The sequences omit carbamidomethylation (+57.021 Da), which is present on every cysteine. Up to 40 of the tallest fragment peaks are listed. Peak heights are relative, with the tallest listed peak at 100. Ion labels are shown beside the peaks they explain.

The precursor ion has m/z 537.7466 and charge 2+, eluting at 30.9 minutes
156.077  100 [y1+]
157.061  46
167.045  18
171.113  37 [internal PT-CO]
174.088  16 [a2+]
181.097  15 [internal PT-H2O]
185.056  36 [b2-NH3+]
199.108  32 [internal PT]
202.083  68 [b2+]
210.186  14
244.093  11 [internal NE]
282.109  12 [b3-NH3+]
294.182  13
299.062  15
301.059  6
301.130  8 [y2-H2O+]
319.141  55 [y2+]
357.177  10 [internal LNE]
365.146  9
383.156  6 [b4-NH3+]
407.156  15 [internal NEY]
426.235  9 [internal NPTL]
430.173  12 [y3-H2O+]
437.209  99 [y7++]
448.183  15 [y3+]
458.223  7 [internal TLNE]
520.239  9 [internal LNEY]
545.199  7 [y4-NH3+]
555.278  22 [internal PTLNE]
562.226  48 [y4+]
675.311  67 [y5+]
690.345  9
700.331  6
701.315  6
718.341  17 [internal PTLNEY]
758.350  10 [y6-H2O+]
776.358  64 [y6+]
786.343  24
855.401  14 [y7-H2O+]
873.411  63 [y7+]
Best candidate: SNPTLNEYH, very strong
PTMs: none
Elemental formula: C46H67N13O17
Monoisotopic mass: 1073.4778 Da
Intensity explained: 84%
Backbone bonds with an ion: 7 of 8
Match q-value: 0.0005
Protein match: Apolipoprotein A-I (Apoa1, Q00623)
Taxon: Mus musculus
Order taken from the database: S1-N2

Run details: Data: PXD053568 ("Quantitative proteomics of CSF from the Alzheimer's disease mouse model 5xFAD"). Sample source (organism): Mus musculus. Sample details: material: cerebrospinal fluid. Cleaved with trypsin. For these measurements the instrument was Q Exactive HF and fragmentation was done by HCD.